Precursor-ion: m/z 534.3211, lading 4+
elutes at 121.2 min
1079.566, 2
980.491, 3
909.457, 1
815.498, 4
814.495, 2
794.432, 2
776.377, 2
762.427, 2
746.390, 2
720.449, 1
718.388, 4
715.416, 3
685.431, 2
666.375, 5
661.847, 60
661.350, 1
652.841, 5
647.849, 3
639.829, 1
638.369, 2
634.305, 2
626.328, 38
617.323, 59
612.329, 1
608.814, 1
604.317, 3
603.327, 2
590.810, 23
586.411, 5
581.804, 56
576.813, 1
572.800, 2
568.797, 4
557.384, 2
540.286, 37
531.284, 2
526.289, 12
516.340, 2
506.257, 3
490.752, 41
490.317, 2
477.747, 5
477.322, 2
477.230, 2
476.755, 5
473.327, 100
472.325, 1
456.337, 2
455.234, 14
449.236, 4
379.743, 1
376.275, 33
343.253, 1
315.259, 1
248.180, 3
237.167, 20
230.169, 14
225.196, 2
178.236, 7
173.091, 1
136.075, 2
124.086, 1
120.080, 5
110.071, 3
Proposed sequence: (+229.16)-IEGHQDAVTAALLIPK(+229.16)
Estimated confidence: 99%
Modifications: a TMT 6/10/11-plex tag on the N-terminus and a TMT 6/10/11-plex tag on K16 | Chemical formula: C91[13C]8H166N22[15N]2O27 | Calculated mass: 2133.2563 Da | Precursor error: -0.5 ppm | Cleavages seen: 13 of 15 | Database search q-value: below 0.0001 | Source protein: FYVE-type domain-containing protein (WDFY1, A0ABI7ZIZ5) | Location: 20-35 | Order not shown by the fragments: E2-H4
Fragment assignments:
H immonium 110.071
TA internal 173.091
whole tag 230.169
y2 2+ 237.167
a1 315.259
b1 343.253
y1 376.275
b6 2+ 455.234
y2 473.327
b7 2+ 490.752
b8-H2O 2+ 531.284
b8 2+ 540.286
b9-H2O 2+ 581.804
y3 586.411
b9 2+ 590.810
b10-H2O 2+ 617.323
b10 2+ 626.328
b11-H2O 2+ 652.841
b11 2+ 661.847
b4 666.375
b12 2+ 718.388
b5 794.432
b6 909.457
b7 980.491
b8 1079.566

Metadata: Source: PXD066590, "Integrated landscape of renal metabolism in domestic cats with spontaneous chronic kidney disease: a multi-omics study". organism=Felis catus. Recorded for this sample: material: kidney cortex. Protease: trypsin. The mass spectrometer used for acquisition was Orbitrap Fusion Lumos.